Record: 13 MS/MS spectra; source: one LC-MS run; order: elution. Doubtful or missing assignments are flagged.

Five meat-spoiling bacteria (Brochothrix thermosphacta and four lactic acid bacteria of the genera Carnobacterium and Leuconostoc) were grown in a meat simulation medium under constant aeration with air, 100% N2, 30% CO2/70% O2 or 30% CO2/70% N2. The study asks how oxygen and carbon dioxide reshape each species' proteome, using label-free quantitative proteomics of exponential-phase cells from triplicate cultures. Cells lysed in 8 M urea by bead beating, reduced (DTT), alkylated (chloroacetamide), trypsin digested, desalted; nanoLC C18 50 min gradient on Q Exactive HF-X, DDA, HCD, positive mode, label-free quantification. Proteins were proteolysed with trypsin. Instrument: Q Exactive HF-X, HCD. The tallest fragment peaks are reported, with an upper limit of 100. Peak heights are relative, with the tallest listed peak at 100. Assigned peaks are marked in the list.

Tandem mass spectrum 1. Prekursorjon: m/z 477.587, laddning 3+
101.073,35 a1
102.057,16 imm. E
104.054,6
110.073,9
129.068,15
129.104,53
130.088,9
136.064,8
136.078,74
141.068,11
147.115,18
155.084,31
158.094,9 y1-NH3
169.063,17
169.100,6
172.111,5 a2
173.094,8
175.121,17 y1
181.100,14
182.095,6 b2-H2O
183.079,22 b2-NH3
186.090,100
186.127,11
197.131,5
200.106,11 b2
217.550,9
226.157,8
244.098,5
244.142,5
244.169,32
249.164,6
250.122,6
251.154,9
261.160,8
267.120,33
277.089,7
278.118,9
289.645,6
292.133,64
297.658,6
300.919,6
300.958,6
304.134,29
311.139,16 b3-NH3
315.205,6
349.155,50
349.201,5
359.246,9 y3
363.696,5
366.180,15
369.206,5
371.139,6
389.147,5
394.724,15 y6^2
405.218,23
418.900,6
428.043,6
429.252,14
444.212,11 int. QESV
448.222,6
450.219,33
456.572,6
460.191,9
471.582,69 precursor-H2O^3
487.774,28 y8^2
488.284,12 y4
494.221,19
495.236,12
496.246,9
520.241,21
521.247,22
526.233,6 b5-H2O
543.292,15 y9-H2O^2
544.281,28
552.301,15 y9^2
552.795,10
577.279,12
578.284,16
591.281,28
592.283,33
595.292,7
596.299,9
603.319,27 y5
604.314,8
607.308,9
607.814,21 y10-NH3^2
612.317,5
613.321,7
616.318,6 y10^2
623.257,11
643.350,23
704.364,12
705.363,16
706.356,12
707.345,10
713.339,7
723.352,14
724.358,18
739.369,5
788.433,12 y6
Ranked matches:
1. QAQESVK[+57.0215]DEAIR, 0.75
2. other, 0.25

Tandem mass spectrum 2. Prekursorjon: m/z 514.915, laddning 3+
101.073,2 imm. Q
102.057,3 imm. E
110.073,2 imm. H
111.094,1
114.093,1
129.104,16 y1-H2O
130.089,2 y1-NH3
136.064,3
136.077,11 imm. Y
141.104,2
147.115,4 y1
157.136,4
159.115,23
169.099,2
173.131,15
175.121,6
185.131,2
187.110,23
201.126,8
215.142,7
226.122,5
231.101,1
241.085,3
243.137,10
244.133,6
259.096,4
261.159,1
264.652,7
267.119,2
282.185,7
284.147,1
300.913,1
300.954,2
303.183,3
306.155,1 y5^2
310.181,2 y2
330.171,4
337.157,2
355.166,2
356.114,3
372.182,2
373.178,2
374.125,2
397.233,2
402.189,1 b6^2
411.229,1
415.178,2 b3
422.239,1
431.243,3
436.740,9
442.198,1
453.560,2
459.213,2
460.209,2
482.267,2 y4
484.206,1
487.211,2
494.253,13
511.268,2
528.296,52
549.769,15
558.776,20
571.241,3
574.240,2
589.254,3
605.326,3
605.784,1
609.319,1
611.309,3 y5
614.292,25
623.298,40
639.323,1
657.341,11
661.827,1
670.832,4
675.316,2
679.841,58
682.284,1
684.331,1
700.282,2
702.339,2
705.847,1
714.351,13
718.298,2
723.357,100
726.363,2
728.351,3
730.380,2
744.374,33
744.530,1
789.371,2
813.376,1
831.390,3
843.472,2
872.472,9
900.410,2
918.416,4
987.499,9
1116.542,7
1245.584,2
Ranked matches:
1. YNHLM[+15.9949]QQETAYK with an M+1 precursor, 0.45
2. other, 0.55

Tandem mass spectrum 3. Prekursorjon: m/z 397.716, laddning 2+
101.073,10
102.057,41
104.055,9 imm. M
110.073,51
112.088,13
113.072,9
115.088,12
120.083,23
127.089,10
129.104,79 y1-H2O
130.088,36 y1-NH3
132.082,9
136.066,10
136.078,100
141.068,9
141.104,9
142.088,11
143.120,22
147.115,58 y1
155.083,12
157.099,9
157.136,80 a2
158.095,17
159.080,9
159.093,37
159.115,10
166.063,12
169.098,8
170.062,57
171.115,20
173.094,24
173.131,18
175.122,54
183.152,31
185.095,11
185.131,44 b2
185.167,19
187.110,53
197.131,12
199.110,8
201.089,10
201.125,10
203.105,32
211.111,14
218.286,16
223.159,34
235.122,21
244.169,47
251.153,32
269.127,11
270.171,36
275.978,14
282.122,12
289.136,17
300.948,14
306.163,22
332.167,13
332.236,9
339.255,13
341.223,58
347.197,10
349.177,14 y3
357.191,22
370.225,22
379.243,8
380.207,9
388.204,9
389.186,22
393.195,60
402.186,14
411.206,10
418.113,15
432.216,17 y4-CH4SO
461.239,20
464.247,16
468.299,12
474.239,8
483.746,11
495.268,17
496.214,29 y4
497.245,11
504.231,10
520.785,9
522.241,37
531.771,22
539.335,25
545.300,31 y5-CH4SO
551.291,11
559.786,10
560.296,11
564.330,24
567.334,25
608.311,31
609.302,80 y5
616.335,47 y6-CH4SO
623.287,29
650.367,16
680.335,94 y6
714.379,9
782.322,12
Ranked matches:
1. IAIM[+15.9949]SDK with an M+1 precursor, 0.99

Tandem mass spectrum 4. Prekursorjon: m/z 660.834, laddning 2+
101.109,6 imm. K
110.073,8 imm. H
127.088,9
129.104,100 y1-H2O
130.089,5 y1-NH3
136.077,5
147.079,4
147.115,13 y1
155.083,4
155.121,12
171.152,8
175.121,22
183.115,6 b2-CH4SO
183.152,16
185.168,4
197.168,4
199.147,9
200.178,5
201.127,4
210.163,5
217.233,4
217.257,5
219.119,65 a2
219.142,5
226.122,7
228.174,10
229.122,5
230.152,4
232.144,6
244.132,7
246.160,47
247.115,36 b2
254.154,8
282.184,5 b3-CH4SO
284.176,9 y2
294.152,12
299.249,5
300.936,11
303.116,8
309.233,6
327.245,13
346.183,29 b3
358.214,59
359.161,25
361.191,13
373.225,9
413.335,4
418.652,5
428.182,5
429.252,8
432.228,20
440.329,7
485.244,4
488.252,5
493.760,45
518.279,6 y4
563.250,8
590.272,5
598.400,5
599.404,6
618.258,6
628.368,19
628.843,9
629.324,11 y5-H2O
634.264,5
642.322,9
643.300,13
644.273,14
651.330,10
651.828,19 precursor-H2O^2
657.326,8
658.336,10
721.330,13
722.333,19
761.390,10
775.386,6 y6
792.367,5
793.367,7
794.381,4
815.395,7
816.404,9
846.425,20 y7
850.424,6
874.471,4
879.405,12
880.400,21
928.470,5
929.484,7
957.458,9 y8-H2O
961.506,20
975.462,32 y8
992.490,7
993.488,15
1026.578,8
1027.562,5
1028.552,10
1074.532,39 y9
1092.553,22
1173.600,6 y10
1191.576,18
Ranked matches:
1. M[+15.9949]VVEAQESFHK, 0.90

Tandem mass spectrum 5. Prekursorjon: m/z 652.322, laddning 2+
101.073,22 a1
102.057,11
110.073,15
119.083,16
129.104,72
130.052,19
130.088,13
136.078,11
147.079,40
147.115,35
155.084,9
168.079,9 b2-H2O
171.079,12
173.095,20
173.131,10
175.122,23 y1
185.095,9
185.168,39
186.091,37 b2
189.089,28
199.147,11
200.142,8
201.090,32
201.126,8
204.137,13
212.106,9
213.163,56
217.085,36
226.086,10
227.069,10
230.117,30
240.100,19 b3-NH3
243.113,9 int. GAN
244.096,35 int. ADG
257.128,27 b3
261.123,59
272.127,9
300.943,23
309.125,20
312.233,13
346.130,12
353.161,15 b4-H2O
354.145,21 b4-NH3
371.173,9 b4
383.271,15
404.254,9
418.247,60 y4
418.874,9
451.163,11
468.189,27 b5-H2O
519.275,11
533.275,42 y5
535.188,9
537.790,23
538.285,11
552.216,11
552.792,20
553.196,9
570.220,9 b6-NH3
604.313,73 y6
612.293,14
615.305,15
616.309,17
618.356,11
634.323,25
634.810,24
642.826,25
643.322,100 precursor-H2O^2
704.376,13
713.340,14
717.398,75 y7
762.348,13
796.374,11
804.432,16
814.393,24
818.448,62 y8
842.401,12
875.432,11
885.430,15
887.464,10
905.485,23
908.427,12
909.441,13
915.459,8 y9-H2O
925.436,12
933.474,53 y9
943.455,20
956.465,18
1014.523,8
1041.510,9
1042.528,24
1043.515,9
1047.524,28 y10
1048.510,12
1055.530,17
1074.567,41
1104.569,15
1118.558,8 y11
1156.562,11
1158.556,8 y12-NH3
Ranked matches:
1. QGANN[+0.9840]TLADGSVR, 0.99

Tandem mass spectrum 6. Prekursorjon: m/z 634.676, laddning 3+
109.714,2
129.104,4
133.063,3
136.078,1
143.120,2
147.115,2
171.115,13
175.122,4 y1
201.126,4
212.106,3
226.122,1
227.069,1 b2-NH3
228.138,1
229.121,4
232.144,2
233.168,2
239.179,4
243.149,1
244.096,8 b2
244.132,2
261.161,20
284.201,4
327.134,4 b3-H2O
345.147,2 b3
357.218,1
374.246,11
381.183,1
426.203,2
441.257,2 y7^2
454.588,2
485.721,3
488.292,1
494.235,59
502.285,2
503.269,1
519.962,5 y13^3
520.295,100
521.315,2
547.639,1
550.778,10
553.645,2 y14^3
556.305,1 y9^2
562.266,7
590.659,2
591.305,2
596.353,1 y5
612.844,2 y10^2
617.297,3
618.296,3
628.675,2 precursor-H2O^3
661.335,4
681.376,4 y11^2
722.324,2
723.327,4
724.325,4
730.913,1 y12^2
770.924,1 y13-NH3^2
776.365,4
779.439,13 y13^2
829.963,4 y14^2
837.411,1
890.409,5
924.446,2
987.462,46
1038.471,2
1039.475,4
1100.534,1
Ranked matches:
1. DQTPVHITEERPLPNR, 0.90

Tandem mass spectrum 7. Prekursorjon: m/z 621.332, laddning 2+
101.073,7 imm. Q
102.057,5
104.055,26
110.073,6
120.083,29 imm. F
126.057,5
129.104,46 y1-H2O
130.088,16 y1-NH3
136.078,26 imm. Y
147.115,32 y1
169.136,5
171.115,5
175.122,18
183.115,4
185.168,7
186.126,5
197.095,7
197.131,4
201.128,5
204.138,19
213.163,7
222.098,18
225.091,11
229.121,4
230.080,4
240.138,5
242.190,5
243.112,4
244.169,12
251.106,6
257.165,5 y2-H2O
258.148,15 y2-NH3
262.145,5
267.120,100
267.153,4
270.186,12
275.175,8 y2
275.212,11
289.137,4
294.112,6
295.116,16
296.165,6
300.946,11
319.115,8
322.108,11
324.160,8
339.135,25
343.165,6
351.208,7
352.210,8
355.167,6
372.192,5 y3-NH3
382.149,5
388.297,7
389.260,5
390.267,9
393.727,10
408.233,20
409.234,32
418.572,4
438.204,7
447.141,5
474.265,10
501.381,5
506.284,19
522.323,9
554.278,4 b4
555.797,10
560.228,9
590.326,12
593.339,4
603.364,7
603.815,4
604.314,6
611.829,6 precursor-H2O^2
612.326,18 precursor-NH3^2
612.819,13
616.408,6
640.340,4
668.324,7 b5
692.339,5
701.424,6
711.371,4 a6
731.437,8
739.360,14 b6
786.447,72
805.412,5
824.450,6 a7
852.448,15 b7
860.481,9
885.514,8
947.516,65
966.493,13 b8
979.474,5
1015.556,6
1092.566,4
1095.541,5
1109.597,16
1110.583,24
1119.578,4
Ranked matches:
1. RSYFNALNQK with an M+1 precursor, 0.90

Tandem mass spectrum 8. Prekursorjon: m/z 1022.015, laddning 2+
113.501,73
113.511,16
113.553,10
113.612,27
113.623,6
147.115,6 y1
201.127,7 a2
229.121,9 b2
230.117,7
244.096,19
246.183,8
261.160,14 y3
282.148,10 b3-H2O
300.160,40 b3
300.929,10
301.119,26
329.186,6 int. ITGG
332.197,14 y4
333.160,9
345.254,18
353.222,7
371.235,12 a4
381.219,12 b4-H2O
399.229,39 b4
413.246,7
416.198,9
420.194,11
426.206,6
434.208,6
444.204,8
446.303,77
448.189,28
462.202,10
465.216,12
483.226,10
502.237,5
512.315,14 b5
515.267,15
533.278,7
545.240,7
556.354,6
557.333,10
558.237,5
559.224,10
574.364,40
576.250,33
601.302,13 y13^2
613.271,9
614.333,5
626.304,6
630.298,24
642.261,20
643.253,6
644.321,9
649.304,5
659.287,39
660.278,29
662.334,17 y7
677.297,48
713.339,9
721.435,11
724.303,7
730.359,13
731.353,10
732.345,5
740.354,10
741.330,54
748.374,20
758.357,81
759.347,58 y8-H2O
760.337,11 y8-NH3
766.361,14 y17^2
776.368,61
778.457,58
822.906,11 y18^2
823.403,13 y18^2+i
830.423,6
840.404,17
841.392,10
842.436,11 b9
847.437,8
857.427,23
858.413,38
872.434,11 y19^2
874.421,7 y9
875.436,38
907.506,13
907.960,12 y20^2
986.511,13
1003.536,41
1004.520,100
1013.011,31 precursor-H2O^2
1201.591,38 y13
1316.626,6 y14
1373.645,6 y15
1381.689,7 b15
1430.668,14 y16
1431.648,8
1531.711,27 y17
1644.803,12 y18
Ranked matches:
1. EVAVITGGN[+0.9840]GGGRPDMAQAGGK, 0.99

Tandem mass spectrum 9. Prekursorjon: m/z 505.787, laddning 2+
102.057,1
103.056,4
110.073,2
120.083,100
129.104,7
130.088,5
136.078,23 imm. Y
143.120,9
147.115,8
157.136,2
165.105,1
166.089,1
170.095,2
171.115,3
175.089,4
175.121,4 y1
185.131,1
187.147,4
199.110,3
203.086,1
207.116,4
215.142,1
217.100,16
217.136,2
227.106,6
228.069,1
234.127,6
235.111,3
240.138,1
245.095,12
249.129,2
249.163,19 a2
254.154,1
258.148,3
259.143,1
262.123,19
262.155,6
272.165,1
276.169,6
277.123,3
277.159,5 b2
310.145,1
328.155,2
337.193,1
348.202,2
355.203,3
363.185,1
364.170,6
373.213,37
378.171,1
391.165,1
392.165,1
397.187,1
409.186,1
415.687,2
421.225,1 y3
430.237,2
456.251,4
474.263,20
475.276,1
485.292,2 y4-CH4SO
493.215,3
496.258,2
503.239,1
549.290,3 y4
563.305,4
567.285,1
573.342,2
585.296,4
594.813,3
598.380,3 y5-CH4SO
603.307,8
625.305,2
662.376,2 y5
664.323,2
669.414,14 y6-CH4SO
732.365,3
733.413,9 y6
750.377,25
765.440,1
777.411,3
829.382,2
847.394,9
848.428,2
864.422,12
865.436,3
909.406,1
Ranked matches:
1. YIALQVM[+15.9949]R with an M+1 precursor, 0.70
2. other, 0.30

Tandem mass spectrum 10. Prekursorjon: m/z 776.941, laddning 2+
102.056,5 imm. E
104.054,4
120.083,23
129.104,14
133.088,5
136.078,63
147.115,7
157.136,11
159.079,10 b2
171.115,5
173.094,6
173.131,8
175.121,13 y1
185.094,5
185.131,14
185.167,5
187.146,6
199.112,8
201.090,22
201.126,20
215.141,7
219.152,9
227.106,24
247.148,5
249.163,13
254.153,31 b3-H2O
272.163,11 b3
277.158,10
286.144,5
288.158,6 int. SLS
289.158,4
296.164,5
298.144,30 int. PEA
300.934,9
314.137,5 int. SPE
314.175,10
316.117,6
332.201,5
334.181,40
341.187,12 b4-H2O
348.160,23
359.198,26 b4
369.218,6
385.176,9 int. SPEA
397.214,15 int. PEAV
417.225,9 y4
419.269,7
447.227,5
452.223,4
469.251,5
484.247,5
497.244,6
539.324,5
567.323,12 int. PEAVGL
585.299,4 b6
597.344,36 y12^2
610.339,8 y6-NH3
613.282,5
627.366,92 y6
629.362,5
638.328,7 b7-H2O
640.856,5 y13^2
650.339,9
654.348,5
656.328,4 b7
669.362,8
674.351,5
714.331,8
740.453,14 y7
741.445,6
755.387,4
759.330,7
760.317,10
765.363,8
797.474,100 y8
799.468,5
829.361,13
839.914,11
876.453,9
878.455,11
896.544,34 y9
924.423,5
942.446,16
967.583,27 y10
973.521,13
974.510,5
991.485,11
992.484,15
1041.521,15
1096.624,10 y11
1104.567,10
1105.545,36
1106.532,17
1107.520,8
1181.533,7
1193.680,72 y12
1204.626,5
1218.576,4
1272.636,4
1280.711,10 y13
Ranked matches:
1. ASLSPEAVGLPLGGQR with an M+1 precursor, 0.99

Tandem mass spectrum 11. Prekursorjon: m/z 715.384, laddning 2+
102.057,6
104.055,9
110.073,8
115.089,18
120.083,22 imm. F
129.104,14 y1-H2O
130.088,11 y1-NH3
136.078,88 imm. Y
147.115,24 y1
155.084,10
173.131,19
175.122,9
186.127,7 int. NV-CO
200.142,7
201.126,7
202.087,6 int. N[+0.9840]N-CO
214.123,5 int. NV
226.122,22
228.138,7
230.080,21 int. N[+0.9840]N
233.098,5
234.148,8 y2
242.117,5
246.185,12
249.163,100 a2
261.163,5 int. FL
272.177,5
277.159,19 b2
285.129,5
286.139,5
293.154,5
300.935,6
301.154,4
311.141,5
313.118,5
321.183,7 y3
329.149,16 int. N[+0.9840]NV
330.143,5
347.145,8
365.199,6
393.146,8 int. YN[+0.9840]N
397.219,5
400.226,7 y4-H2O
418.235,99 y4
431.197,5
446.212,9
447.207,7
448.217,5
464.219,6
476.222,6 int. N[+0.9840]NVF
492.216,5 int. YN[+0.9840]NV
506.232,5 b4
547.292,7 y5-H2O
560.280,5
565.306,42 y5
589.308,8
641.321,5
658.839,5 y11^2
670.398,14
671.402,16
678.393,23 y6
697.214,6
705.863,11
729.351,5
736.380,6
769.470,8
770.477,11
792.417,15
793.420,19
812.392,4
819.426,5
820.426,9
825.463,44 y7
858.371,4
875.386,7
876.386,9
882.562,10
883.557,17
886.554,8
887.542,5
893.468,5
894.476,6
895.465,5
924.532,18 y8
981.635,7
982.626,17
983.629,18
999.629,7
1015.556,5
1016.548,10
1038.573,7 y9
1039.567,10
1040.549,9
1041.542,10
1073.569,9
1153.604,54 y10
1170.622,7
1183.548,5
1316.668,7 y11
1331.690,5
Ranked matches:
1. LYN[+0.9840]NVFLFPSSK, 0.60
2. LYNN[+0.9840]VFLFPSSK, 0.40
The doubt is over which residue is modified.

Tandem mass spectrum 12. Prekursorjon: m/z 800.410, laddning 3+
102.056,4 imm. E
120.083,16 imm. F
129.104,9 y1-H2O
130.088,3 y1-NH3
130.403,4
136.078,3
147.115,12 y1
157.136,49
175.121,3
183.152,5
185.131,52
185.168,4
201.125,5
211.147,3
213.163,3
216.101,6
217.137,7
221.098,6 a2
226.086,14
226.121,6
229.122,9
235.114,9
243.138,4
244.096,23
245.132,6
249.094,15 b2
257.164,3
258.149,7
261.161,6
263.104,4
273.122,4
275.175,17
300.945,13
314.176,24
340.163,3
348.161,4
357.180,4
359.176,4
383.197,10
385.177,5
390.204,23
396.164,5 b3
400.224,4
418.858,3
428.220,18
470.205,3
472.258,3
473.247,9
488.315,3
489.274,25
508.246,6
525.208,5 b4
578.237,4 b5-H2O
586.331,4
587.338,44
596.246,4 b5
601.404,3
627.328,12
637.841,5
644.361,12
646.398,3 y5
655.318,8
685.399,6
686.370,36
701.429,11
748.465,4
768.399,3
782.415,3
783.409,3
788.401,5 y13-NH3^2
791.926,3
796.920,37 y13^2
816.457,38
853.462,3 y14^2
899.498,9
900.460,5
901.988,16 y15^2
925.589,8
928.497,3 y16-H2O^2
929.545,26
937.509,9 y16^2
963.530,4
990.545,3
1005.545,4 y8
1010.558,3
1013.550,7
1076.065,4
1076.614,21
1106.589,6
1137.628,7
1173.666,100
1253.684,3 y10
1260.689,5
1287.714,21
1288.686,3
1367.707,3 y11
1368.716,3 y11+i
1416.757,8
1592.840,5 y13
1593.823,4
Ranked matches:
1. M[+15.9949]TFEAPLPQNFTDMIETLRK with an M+1 precursor, 0.99

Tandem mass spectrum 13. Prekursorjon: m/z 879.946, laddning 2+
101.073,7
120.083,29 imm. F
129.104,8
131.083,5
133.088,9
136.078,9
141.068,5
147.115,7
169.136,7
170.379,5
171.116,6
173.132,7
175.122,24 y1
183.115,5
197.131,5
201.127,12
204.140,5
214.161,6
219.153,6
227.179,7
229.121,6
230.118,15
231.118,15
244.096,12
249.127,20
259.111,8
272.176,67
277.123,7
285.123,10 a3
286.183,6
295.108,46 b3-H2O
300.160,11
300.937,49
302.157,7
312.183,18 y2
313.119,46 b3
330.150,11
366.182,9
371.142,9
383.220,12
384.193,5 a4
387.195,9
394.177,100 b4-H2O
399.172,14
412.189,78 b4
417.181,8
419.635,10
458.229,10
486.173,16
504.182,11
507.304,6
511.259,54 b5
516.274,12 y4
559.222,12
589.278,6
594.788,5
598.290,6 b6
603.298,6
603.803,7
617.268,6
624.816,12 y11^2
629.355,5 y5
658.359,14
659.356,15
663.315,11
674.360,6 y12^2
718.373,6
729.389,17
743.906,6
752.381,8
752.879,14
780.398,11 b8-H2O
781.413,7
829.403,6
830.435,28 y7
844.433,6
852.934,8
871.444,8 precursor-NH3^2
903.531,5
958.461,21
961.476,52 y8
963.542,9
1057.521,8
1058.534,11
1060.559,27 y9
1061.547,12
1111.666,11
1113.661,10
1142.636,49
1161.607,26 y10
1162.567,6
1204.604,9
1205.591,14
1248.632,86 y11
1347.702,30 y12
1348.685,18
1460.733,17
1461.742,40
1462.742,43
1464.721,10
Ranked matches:
1. N[-17.0265]NTVVSTVMSNLGFHR, 0.35
2. NN[-17.0265]TVVSTVMSNLGFHR, 0.35
3. other, 0.30
The doubt is over which residue is modified.